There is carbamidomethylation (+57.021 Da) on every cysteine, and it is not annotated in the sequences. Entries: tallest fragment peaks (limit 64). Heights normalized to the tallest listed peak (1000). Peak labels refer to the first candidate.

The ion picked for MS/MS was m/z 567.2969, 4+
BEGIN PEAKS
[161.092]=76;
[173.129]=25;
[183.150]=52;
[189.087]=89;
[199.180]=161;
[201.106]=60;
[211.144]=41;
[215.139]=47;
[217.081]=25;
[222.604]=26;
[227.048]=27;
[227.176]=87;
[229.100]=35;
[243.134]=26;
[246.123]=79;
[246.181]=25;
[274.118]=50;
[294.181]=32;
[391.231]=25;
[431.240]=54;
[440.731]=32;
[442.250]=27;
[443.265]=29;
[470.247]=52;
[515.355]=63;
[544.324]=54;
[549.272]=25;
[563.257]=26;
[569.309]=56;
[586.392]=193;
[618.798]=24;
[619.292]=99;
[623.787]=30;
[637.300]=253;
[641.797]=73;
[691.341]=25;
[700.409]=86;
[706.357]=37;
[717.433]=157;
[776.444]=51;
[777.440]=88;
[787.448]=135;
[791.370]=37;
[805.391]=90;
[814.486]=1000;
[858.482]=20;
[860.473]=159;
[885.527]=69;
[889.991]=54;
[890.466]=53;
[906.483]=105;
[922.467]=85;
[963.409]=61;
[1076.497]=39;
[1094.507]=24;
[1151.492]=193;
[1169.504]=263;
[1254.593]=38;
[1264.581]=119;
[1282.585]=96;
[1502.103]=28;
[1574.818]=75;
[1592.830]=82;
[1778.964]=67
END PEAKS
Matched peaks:
y2 +VK	246.18
y3++ +V	173.13
y5 +GL	515.36
y6 +A	586.39
y7 +M	717.43
y8 +P	814.49
y9 +A	885.53
y9++	443.27
b2 +TS	189.09
b12	1169.50
b13 +I	1282.59
b13++	641.80
b14++ +V	691.34
y7-NH3	700.41
b12-H2O	1151.49
b13-H2O	1264.58
a2	161.09
a13	1254.59
int PM-CO	201.11
int TI	215.14
int SE	217.08
int PM	229.10
int PMAGL	470.25
int PMAGLV	569.31
Sequences that fit: {"TSSETSSHPPGTIVAPMAGLVVK": "90%"}
Modified residues: none | Formula: C98H164N26O33S | Mass error: -4.0 ppm | Order taken from the database: T1-S2, S3-T12, G19-L20, V22-K23

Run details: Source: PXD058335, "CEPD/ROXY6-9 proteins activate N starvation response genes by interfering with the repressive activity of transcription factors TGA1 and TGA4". Organism of origin: Arabidopsis thaliana. Protein digestion was performed with trypsin. Acquisition was done on Q Exactive HF. Note that fragments of known charge are reported as if singly charged.